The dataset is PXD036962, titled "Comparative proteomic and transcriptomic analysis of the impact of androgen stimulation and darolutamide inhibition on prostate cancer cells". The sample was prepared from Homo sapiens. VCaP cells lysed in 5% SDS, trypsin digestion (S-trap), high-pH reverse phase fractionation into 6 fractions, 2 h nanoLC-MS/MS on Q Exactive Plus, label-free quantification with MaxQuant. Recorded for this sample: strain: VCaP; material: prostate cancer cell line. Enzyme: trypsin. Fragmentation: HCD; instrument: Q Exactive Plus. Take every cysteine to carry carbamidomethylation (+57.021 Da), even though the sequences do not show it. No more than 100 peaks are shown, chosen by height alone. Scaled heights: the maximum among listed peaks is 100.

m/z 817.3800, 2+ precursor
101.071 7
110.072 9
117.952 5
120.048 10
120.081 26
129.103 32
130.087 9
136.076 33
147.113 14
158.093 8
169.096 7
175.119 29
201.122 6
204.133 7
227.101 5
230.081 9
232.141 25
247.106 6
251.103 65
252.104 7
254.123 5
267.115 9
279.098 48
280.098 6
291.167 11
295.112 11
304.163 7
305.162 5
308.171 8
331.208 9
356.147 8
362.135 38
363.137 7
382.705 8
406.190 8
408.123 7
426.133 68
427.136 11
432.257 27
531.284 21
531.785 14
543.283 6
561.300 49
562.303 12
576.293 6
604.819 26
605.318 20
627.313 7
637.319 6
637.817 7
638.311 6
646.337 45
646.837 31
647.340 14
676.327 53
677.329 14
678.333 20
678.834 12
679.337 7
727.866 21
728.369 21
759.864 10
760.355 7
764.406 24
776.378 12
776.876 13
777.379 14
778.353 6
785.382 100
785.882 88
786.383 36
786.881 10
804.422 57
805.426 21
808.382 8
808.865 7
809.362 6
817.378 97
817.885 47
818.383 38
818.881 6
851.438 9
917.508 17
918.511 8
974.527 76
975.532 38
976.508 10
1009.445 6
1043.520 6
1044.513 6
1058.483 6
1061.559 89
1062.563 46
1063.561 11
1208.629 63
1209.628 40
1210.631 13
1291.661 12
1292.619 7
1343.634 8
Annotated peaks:
120.081 → Imm-F
136.076 → Imm-Y
158.093 → y1-NH3
175.119 → y1
201.122 → internal TV
232.141 → y2
251.103 → a2
252.104 → a2+i
267.115 → internal M[Oxidation]F-CO
279.098 → b2
280.098 → b2+i
295.112 → internal M[Oxidation]F
331.208 → y3
362.135 → b3-CH4SO
363.137 → b3-CH4SO+i
408.123 → b3-H2O
426.133 → b3
427.136 → b3+i
432.257 → y4
531.284 → y10²⁺
531.785 → y10²⁺+i
543.283 → y5-H2O
561.300 → y5
562.303 → y5+i
604.819 → y11²⁺
605.318 → y11²⁺+i
646.337 → y12-CH4SO²⁺
646.837 → y12-CH4SO²⁺+i
647.340 → y12-CH4SO²⁺+2i
676.327 → y6
677.329 → y6+i
678.333 → y12²⁺
678.834 → y12²⁺+i
679.337 → y12²⁺+2i
727.866 → y13-CH4SO²⁺
728.369 → y13-CH4SO²⁺+i
759.864 → y13²⁺
785.382 → precursor-CH4SO²⁺
785.882 → precursor-CH4SO²⁺+i
786.383 → precursor-CH4SO²⁺+2i
786.881 → precursor-CH4SO²⁺+3i
804.422 → y7
805.426 → y7+i
808.382 → precursor-H2O²⁺
808.865 → precursor-NH3²⁺
809.362 → precursor-NH3²⁺+i
817.378 → precursor²⁺
817.885 → precursor²⁺+i
818.383 → precursor²⁺+2i
818.881 → precursor²⁺+3i
917.508 → y8
918.511 → y8+i
974.527 → y9
975.532 → y9+i
1061.559 → y10
1062.563 → y10+i
1063.561 → y10+2i
1208.629 → y11
1209.628 → y11+i
1210.631 → y11+2i
1291.661 → y12-CH4SO
Possible identities:
#1 DYM[Oxidation]FSGLKDETVGR (99%)
PTMs: oxidation on M3; Formula: C70H108N18O25S; Theoretical neutral mass: 1632.7454 Da; Share of listed intensity explained: 84%; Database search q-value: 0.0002